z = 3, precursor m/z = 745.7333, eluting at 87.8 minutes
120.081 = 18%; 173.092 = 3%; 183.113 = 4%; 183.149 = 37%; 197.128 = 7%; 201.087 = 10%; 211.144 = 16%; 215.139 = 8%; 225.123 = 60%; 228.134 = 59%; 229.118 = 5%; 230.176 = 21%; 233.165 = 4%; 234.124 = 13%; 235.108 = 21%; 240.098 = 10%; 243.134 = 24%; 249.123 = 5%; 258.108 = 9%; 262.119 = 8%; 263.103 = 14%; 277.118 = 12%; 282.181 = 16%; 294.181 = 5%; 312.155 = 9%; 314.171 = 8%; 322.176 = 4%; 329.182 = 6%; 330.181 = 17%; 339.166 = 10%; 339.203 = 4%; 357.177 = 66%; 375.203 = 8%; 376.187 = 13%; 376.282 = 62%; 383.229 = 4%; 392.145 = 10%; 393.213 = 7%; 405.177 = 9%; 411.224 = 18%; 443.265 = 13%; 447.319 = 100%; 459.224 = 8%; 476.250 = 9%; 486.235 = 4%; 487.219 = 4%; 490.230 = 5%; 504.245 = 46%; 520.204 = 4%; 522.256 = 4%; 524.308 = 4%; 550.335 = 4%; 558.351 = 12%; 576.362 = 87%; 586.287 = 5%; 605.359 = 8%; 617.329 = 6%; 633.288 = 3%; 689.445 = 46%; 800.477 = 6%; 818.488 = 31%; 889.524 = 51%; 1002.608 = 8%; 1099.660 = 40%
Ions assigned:
376.28 → y1 +K[TMT6plex]
447.32 → y2 +A
576.36 → y3 +E
689.45 → y4 +L
818.49 → y5 +E
889.52 → y6 +A
1002.61 → y7 +I
1099.66 → y8 +P
550.34 → y8++
243.13 → b2 +[Acetyl]-SL
357.18 → b3 +N
504.25 → b4 +F
617.33 → b5 +L
558.35 → y3-H2O
800.48 → y5-H2O
605.36 → y9-H2O++
225.12 → b2-H2O
339.17 → b3-H2O
486.24 → b4-H2O
487.22 → b4-NH3
215.14 → a2
329.18 → a3
476.25 → a4
173.09 → int(AE-CO)
183.15 → int(PI-CO)
201.09 → int(AE)
211.14 → int(PI)
228.13 → int(LN)
229.12 → int(LD)
234.12 → int(NF-CO)
235.11 → int(DF-CO)
240.10 → int(EQ-H2O)
249.12 → int(FE-CO)
258.11 → int(EQ)
262.12 → int(NF)
263.10 → int(DF)
277.12 → int(FE)
282.18 → int(PIA)
314.17 → int(IAE)
339.20 → int(QPI)
375.20 → int(LNF)
376.19 → int(FLD)
392.15 → int(DFE)
405.18 → int(FEQ)
411.22 → int(PIAE)
490.23 → int(NFLD)
520.20 → int(DFEQ)
524.31 → int(PIAEL)
120.08 → immonium F
Match: [Acetyl]-SLNFLDFEQPIAELEAK[TMT6plex] - 0.99
Modified residues: acetylation on the N-terminus and a TMT 6/10/11-plex tag on K17 | Monoisotopic mass: 2234.1674 Da | Intensity explained: 90% | Protein: Acetyl-coenzyme A carboxylase carboxyl transferase subunit alpha (accA, P0ABD6) | Location: 2-18 | Organism: Escherichia coli

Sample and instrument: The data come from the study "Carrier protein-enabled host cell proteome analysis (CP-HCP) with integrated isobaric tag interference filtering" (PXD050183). The origin of the sample is Escherichia coli. Recorded for this sample: strain: DH5-alpha; material: cell lysate digest; medium: LB broth. Proteolytic enzyme: trypsin. Spectra were acquired by HCD fragmentation; the instrument was Orbitrap Fusion.